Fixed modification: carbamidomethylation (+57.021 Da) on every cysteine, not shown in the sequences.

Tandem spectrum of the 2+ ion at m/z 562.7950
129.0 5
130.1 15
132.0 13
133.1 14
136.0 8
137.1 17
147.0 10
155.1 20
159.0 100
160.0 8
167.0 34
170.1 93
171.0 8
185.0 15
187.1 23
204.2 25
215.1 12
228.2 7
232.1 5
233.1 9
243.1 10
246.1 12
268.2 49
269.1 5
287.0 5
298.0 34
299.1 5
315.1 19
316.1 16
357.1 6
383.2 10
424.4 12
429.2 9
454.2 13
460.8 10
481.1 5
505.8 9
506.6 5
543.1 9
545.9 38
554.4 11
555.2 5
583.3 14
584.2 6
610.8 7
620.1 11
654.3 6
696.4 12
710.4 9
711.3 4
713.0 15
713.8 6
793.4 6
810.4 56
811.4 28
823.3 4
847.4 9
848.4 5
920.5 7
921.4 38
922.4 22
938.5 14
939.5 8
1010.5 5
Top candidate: WQNLEADIK[Label:13C(6)15N(2)] (0.99)
Mods: a heavy SILAC label on K9 | Formula: C44[13C]6H77N11[15N]2O16 | Monoisotopic mass: 1123.5753 Da | Mass error: +0.1 ppm | Intensity explained: 38% | Source protein: ARS-binding factor 2, mitochondrial (ABF2, Q02486) | Taxon: Saccharomyces cerevisiae | Order not shown by the fragments: none
Fragment ions:
129.0 5 ?
130.1 15 ?
132.0 13 ?
133.1 14 ?
136.0 8 ?
137.1 17 y1-H2O
147.0 10 ?
155.1 20 y1
159.0 100 ?
160.0 8 ?
167.0 34 ?
170.1 93 ?
171.0 8 ?
185.0 15 ?
187.1 23 ?
204.2 25 ?
215.1 12 ?
228.2 7 ?
232.1 5 ?
233.1 9 ?
243.1 10 ?
246.1 12 ?
268.2 49 y2
269.1 5 ?
287.0 5 a2
298.0 34 b2-NH3
299.1 5 ?
315.1 19 b2
316.1 16 ?
357.1 6 ?
383.2 10 y3
424.4 12 ?
429.2 9 b3
454.2 13 y4
460.8 10 ?
481.1 5 ?
505.8 9 ?
506.6 5 ?
543.1 9 ?
545.9 38 ?
554.4 11 ?
555.2 5 ?
583.3 14 y5
584.2 6 y5 iso1
610.8 7 ?
620.1 11 ?
654.3 6 b5-NH3
696.4 12 y6
710.4 9 ?
711.3 4 ?
713.0 15 ?
713.8 6 ?
793.4 6 y7-NH3
810.4 56 y7
811.4 28 y7 iso1
823.3 4 ?
847.4 9 ?
848.4 5 ?
920.5 7 y8-H2O
921.4 38 y8-NH3
922.4 22 y8-NH3 iso1
938.5 14 y8
939.5 8 y8 iso1
1010.5 5 ?

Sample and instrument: Source species: Saccharomyces cerevisiae. Sample conditions: material: chromatin fraction. The sample was digested using trypsin. The peptide ions were fragmented by HCD; the mass spectrometer was Orbitrap Fusion. Fragment m/z values are accurate only to about 0.5.